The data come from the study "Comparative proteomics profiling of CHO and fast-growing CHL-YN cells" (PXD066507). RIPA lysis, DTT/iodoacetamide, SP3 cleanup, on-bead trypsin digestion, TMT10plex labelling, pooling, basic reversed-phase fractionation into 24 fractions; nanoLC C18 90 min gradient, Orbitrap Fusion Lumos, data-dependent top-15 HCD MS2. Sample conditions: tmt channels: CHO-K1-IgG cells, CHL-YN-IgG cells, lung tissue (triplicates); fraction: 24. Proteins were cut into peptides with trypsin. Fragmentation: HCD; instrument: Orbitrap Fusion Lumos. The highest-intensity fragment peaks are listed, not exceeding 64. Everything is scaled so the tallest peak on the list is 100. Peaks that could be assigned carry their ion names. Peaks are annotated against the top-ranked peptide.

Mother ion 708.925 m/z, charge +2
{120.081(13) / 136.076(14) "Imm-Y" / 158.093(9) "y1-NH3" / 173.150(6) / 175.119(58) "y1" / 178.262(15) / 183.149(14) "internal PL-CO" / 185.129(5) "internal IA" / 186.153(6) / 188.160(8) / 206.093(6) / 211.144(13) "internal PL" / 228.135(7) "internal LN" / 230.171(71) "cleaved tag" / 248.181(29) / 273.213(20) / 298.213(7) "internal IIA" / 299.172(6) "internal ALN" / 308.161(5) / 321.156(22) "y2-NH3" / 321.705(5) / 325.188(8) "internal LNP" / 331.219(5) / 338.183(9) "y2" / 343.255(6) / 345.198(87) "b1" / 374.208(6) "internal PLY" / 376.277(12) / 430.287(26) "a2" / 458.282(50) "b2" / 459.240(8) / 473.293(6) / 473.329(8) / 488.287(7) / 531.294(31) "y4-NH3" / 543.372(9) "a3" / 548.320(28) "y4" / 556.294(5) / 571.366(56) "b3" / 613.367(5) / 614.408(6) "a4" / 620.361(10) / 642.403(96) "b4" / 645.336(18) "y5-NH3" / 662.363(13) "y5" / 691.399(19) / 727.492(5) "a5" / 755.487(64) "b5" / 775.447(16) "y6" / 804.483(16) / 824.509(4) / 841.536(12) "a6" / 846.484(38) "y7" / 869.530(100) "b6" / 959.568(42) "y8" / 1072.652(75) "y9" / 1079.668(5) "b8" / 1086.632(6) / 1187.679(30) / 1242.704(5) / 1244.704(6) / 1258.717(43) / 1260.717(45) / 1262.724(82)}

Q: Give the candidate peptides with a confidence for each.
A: [TMT6plex]-DIIALNPLYR
Reliability: 99%